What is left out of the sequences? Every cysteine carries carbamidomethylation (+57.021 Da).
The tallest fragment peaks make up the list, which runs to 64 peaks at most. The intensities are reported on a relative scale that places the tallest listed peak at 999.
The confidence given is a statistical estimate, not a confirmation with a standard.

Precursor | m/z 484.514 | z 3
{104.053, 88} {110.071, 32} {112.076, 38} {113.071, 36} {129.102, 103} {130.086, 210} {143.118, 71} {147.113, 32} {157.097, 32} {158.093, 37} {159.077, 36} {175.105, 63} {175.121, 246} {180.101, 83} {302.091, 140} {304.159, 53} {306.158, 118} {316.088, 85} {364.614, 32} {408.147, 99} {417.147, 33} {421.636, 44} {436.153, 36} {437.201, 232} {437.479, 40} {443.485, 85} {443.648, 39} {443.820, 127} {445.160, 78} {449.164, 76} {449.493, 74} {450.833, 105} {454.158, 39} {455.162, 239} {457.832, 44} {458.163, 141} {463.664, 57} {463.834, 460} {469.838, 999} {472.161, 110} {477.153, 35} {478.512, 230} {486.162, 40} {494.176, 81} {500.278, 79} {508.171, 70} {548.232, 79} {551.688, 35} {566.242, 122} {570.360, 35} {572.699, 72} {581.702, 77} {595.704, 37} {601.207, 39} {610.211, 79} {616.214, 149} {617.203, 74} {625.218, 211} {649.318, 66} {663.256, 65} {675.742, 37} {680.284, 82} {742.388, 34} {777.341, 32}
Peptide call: TTSSMEPNEMMR plus a calcium ion in place of two protons (+37.947 Da), site not determined
Confidence in the match: 90%
Alternatives: none found
Species: Homo sapiens
Observed mass: 1450.520 Da
Peaks accounted for: 175.121 y_1, 437.201 y_3, 478.512 parent-H2O+++, 625.218 y_10++, 616.214 y_10-H2O++, 566.242 y_4, 306.158 y_2, 450.833 y_11+++, 104.053 immonium M, 680.284 y_5, 548.232 y_4-H2O, 581.702 y_9++, 572.699 y_9-H2O++, 663.256 y_5-NH3, 175.105 a_2, 463.664 y_7-H2O++, 675.742 y_11++, 158.093 y_1-NH3, 417.147 y_10+++, 777.341 y_6

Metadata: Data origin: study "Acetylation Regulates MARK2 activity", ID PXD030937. The sample was obtained from Homo sapiens. Protease for the digest: trypsin. Fragmentation was carried out by HCD, with Q Exactive HF as the instrument.